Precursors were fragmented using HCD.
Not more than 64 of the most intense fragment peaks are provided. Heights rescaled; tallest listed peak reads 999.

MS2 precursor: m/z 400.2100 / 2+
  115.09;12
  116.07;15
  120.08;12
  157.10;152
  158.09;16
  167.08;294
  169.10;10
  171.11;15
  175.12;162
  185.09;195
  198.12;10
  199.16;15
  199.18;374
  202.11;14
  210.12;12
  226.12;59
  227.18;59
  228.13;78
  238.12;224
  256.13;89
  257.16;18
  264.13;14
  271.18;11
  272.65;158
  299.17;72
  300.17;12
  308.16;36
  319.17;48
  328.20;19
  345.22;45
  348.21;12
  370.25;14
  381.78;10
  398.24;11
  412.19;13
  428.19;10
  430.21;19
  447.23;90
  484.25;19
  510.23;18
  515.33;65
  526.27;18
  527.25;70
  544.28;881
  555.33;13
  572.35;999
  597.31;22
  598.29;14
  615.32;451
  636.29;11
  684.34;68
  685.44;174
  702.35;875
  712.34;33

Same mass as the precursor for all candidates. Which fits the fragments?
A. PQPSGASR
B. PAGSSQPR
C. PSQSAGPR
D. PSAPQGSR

Answer: D
Number of matched b and y ions: 3 for A, 4 for B, 5 for C and 10 for D.

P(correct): 0.90
Peak annotations:
- 544.28: y5
- 702.35: y7
- 615.32: y6
- 167.08: b2-H2O
- 238.12: b3-H2O
- 185.09: b2
- 175.12: y1
- 272.65: y5++
- 157.10: a2
- 447.23: y4
- 256.13: b3
- 228.13: a3
- 527.25: y5-NH3
- 684.34: y7-H2O
- 226.12: internal PQ
- 319.17: y3
- 308.16: y6++
- 597.31: y6-H2O
- 430.21: y4-NH3
- 526.27: y5-H2O
- 158.09: y1-NH3
- 598.29: y6-NH3
- 264.13: y5-NH3++
- 198.12: internal PQ-CO
- 169.10: internal AP